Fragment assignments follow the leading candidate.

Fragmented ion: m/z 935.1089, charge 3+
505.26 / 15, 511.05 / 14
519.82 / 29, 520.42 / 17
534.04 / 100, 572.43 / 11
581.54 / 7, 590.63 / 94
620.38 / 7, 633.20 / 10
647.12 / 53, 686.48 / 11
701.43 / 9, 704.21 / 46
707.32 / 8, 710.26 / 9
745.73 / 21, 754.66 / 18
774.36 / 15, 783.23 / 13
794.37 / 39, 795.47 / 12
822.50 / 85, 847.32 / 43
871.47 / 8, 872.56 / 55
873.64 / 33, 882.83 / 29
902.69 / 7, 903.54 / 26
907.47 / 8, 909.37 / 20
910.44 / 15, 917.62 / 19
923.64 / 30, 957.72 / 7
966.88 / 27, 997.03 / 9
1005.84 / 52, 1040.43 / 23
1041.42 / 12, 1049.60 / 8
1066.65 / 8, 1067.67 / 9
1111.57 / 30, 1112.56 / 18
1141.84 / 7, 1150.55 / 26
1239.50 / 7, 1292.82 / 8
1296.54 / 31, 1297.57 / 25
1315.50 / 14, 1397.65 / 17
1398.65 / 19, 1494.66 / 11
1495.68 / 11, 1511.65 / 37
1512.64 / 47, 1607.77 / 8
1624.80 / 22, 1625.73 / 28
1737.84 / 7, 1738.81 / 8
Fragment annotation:
505.26 → y4
707.32 → y6 +SD
794.37 → y7 +S
909.37 → y8 +D
1040.43 → y9 +M
1111.57 → y10 +A
1239.50 → y11 +Q
1296.54 → y12 +G
1397.65 → y13 +T
1511.65 → y14 +N
1624.80 → y15 +I
1737.84 → y16 +L
966.88 → y18(2+) +GH
572.43 → b4
686.48 → b5 +N
872.56 → b7 +AD
1066.65 → b9 +GH
534.04 → b9(2+)
590.63 → b10(2+) +L
1292.82 → b11 +I
647.12 → b11(2+)
704.21 → b12(2+) +N
754.66 → b13(2+) +T
783.23 → b14(2+) +G
847.32 → b15(2+) +Q
882.83 → b16(2+) +A
1005.84 → b18(2+) +MD
1315.50 → b24(2+)
1494.66 → y14-NH3
1607.77 → y15-NH3
795.47 → y7 13C
873.64 → b7 13C
910.44 → y8 13C
1041.42 → y9 13C
1112.56 → y10 13C
1297.57 → y12 13C
1495.68 → y14-NH3 13C
1738.81 → y16 13C
Proposed peptide: (+229.16)-TAGINADGHLINTGQAMDSSDNSER
Certainty: confident, 99%
Modified residues: a TMT 6/10/11-plex tag on the N-terminus; Elemental formula: C109[13C]4H184N35[15N]O45S; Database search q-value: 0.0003; Organism: Homo sapiens; Precursor neutral mass: 2802.305 Da; Order taken from the database: T1-I4, A6-D7, G8-H9, S20-D21, N22-E24

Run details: The sample was obtained from Homo sapiens. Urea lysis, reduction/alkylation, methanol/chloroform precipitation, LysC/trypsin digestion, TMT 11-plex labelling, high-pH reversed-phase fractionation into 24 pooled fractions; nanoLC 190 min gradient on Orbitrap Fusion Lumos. Sample details: run type: fraction series; strain: Jurkat; material: cells; health: T-cell acute lymphoblastic leukemia cell line; time: 4 hours; tmt channels: vehicle (DMSO) x3, ALV1 1 µM, ALV2 1 µM; fraction: 13. Enzyme: trypsin. Setup: Orbitrap Fusion Lumos, CID. MS2 resolution: low (0.5 m/z tolerance).